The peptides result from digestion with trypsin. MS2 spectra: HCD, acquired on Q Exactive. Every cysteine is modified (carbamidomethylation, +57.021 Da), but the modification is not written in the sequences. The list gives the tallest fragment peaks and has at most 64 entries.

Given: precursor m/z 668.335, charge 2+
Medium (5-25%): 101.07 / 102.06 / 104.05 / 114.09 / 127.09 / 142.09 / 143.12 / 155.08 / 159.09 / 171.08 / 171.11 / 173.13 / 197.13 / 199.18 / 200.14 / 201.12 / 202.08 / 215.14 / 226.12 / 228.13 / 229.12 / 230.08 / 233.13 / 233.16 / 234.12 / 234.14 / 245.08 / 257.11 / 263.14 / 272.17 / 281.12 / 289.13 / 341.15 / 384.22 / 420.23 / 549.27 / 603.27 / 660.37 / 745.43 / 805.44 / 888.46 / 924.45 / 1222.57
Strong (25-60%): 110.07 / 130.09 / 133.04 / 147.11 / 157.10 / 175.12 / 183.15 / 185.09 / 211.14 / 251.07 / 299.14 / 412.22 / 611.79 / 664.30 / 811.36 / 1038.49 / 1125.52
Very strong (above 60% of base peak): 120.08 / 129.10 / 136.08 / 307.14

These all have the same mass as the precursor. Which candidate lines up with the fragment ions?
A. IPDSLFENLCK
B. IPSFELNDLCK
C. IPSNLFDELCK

Pick C, IPSNLFDELCK.

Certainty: 99%
Fragment matches: 102.06 E immonium; 120.08 F immonium; 129.10 y1-18; 130.09 y1-17; 133.04 C(cam) immonium; 147.11 y1; 157.10 int. PS-28; 183.15 a2; 185.09 int. PS; 200.14 int. NL-28; 202.08 int. SN; 211.14 b2; 228.13 int. NL; 245.08 int. DE; 281.12 int. PSN-18; 289.13 y2-18; 299.14 int. PSN; 307.14 y2; 384.22 a4; 412.22 b4; 420.23 y3; 549.27 y4; 603.27 y10-17^2; 611.79 y10^2; 664.30 y5; 811.36 y6; 924.45 y7; 1038.49 y8; 1125.52 y9; 1222.57 y10